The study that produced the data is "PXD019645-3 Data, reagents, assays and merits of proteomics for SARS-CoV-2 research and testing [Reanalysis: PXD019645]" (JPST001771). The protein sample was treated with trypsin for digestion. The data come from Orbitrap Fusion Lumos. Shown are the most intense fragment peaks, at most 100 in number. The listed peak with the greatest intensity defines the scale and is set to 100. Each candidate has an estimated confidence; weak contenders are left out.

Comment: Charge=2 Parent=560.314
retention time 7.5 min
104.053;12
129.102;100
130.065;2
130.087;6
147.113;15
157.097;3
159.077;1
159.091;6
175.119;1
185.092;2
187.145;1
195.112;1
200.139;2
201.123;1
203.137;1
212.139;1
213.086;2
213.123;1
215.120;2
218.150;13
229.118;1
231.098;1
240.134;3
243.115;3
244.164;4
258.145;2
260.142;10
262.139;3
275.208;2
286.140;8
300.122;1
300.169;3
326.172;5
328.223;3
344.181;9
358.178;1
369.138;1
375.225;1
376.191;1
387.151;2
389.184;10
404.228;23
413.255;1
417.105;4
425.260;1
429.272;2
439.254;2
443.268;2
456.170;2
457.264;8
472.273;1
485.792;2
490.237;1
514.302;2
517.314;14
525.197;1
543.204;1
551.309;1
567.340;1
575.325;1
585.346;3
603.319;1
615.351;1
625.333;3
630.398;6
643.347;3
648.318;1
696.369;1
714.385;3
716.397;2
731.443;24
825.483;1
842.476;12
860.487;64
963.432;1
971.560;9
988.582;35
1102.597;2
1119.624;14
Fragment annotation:
| m/z | ion |
|---|---|
| 104.053 | Imm-M |
| 129.102 | y1-H2O |
| 130.087 | y1-NH3 |
| 147.113 | y1 |
| 159.091 | Imm-W |
| 200.139 | y2-H2O |
| 201.123 | y2-NH3 |
| 213.086 | internal-ET-H2O |
| 218.150 | y2 |
| 231.098 | internal-ET |
| 240.134 | internal-KE-H2O |
| 243.115 | b2-NH3 |
| 258.145 | internal-KE |
| 260.142 | b2 |
| 300.169 | internal-LW |
| 326.172 | internal-ETI-H2O |
| 328.223 | internal-TIL |
| 344.181 | internal-ETI |
| 389.184 | b3 |
| 404.228 | y3 |
| 413.255 | internal-ILW |
| 457.264 | internal-ETIL |
| 472.273 | internal-KETI |
| 485.792 | y8-H2O(2+) |
| 490.237 | b4 |
| 514.302 | internal-TILW |
| 517.314 | y4 |
| 551.309 | p-H2O(2+) |
| 575.325 | a5 |
| 603.319 | b5 |
| 630.398 | y5 |
| 716.397 | b6 |
| 731.443 | y6 |
| 842.476 | y7-H2O |
| 860.487 | y7 |
| 971.560 | y8-NH3 |
| 988.582 | y8 |
| 1119.624 | p |
Best hit: MKETILWAK
Assignment confidence: near certain, 99%
Monoisotopic mass: 1118.6158 Da
Intensity explained: 85%
Neutral mass: 1118.613 Da
Order taken from the database: none